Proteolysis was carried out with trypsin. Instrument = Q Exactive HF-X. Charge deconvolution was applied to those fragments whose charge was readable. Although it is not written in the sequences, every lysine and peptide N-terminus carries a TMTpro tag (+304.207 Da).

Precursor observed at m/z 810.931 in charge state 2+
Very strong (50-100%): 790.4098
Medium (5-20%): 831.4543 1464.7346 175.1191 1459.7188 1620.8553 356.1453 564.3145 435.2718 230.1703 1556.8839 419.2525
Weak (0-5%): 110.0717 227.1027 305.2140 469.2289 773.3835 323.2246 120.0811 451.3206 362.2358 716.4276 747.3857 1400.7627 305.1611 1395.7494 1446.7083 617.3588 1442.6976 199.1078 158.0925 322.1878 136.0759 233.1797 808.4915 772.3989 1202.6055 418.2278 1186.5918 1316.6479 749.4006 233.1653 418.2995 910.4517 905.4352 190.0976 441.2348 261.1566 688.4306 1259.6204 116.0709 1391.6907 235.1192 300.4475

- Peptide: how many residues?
  It has 12 residues.

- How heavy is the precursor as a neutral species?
  1619.847 Da, from (m/z − 1.00728) × 2.

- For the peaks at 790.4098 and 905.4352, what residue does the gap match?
  Observed difference: 115.0254. Matching residue: aspartate (D). Residue mass: 115.0269.

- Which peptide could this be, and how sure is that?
  GGPTVDPEELFR [99%]

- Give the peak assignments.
  175.1191 = y_1 | 322.1878 = y_2 | 435.2718 = y_3 | 564.3145 = y_4 | 790.4098 = y_6 | 905.4352 = y_7 | 1202.6055 = y_10 | 1259.6204 = y_11 | 362.2358 = b_1 | 617.3588 = b_4 | 716.4276 = b_5 | 831.4543 = b_6 | 1186.5918 = b_9 | 158.0925 = y_1-NH3 | 305.1611 = y_2-NH3 | 772.3989 = y_6-H2O | 773.3835 = y_6-NH3 | 688.4306 = a_5 | 1620.8553 = prec | 199.1078 = PT internal | 227.1027 = PE internal | 356.1453 = PEE internal | 469.2289 = PEEL internal | 120.0811 = imm F | 305.2140 = tag ion

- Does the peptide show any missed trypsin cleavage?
  None present.

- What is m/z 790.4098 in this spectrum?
  The signal at m/z 790.4098 corresponds to y_6, namely the last 6 residues (PEELFR), charge 1+.

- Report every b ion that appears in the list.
  b1, b4, b5, b6 and b9.

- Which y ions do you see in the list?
  y1, y2, y3, y4, y6, y7, y10 and y11.